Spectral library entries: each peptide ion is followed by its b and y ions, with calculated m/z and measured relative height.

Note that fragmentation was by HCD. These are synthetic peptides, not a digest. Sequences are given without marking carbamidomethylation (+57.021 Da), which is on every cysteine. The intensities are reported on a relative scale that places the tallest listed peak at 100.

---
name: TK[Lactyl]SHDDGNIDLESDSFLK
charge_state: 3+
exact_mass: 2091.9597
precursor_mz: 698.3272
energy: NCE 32
peakList:
  147.113: 100  # y1+
  260.197: 46  # y2+
  302.171: 27  # b2+
  378.662: 16  # b6++
  389.203: 20  # b3+
  407.265: 16  # y3+
  413.203: 20  # y7++
  464.194: 23  # b8++
  494.297: 24  # y4+
  578.249: 2  # b10++
  609.324: 24  # y5+
  641.289: 5  # b5+
  696.356: 85  # y6+
  756.316: 7  # b6+
  813.337: 2  # b7+
  825.399: 40  # y7+
  896.405: 5  # y16++
  927.380: 33  # b8+
  938.483: 30  # y8+
  1040.464: 3  # b9+

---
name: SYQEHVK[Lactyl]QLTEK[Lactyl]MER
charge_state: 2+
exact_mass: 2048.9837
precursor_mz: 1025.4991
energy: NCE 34
peakList:
  175.119: 29  # y1+
  251.103: 10  # b2+
  304.162: 8  # y2+
  379.161: 12  # b3+
  435.202: 12  # y3+
  508.204: 7  # b4+
  635.318: 19  # y4+
  645.263: 45  # b5+
  744.331: 26  # b6+
  764.361: 8  # y5+
  771.901: 12  # y11++
  836.422: 5  # y12++
  865.408: 27  # y6+
  944.447: 15  # b7+
  978.492: 31  # y7+
  1072.506: 11  # b8+
  1106.551: 41  # y8+
  1185.590: 4  # b9+
  1306.667: 100  # y9+
  1405.736: 52  # y10+
  1542.794: 24  # y11+
  1671.837: 9  # y12+

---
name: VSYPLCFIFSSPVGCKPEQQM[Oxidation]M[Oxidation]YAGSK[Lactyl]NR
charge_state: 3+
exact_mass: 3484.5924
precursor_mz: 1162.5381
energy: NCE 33
peakList:
  175.119: 54  # y1+
  187.108: 35  # b2+
  289.162: 42  # y2+
  447.224: 16  # b4+
  489.278: 22  # y3+
  576.310: 33  # y4+
  633.331: 100  # y5+
  704.369: 88  # y6+
  822.361: 27  # y13++
  867.432: 69  # y7+
  886.409: 22  # y14++
  1014.467: 17  # y8+
  1161.503: 17  # y9+
  1163.056: 48  # b20++
  1180.027: 36  # y20++
  1643.715: 67  # y13+